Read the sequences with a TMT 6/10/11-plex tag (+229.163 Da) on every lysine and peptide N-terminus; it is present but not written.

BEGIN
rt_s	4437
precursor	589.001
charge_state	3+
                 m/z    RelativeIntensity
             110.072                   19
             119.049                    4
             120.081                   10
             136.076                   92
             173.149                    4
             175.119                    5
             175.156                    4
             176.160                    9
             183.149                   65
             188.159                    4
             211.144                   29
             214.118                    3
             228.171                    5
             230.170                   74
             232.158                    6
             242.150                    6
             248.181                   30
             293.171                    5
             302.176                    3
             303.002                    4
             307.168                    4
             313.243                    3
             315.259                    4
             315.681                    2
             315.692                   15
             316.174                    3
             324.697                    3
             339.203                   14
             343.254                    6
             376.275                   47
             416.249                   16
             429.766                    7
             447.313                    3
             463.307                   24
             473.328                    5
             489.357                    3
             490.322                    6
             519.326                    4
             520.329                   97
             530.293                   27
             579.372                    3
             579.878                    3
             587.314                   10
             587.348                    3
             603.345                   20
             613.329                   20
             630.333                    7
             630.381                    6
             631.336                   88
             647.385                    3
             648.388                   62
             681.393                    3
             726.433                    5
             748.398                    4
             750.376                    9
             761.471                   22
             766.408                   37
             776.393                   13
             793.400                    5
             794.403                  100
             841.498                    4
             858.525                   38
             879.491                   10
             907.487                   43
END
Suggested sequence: WNTYIPLQGSK [almost certain]
Modifications: only the fixed ones | Formula: C77[13C]8H131N17[15N]2O21 | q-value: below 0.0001 | Source protein: Starch-binding domain-containing protein 1 (STBD1, A0A9L0RI06) | Precursor neutral mass: 1763.981 Da | Order taken from the database: none
Identified fragments:
136.076,Imm-Y
183.149,int(IP-CO)
211.144,int(IP)
230.170,whole tag
232.158,y2++
242.150,int(LQ)
315.692,y4-H2O++
324.697,y4++
339.203,int(PLQ)
376.275,y1+
416.249,b1+
429.766,y6++
463.307,y2+
520.329,y3+
530.293,b2+
603.345,a3+
613.329,b3-H2O+
630.381,y4-H2O+
631.336,b3+
648.388,y4+
761.471,y5+
766.408,a4+
776.393,b4-H2O+
794.403,b4+
841.498,y6-NH3+
858.525,y6+
879.491,a5+
907.487,b5+

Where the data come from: In terms of species, the sample is from Equus caballus. Sample details: strain: Warmblood; material: gluteus medius muscle; mixed groups: myofibrillar myopathy and control horses in one TMT10 set; extract: RIPA buffer protein extract, tryptic peptides. The peptides result from digestion with trypsin. Acquisition instrument: Q Exactive HF.